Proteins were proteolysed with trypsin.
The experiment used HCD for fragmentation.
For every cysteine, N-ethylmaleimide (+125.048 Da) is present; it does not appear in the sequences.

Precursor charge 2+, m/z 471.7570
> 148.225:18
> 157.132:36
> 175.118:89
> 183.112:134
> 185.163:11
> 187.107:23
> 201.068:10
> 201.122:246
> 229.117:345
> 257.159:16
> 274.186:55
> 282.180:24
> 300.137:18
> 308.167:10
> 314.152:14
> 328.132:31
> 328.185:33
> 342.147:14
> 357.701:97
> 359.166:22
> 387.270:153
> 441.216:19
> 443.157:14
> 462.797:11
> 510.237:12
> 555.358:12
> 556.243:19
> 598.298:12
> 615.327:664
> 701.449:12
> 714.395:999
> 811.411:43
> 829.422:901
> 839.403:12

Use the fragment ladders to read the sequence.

Neutral precursor mass: 941.499 Da, from m/z 471.7570 at charge 2+.

y ladder (C-terminus first), start = water + proton (19.018):
y1 175.118: +156.100 = R
y2 274.186: +99.068 = V
y3 387.270: +113.084 = L/I
y4 615.327: +228.057 = C(+125.05)
y5 714.395: +99.068 = V
y6 829.422: +115.027 = D
The last y ion falls 113.08 short of MH+, which corresponds to L/I

From a start of one proton (1.007), the b ions read from the N-terminal end:
b2 229.117: +228.110 = possibly D + L/I, or E + V, or M + P
b3 328.185: +99.068 = V
b4 556.243: +228.058 = C(+125.05)
What remains between the final b ion and the whole peptide (MH+, less water)? 368.25 = an unresolved gap

Result: LDVCLVR, 941.500 Da (calculated). The steps do not tell L from I, so the letters chosen there are not shown by the ladders.

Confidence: almost certain
Assignments: {"175.118": "y1", "274.186": "y2", "387.270": "y3", "615.327": "y4", "308.167": "y4^2", "714.395": "y5", "357.701": "y5^2", "829.422": "y6", "229.117": "b2", "328.185": "b3", "556.243": "b4", "257.159": "y2-17", "598.298": "y4-17", "811.411": "y6-18", "201.122": "a2", "300.137": "internal VC-28", "314.152": "internal CL-28", "328.132": "internal VC", "342.147": "internal CL", "441.216": "internal VCL", "443.157": "internal DVC"}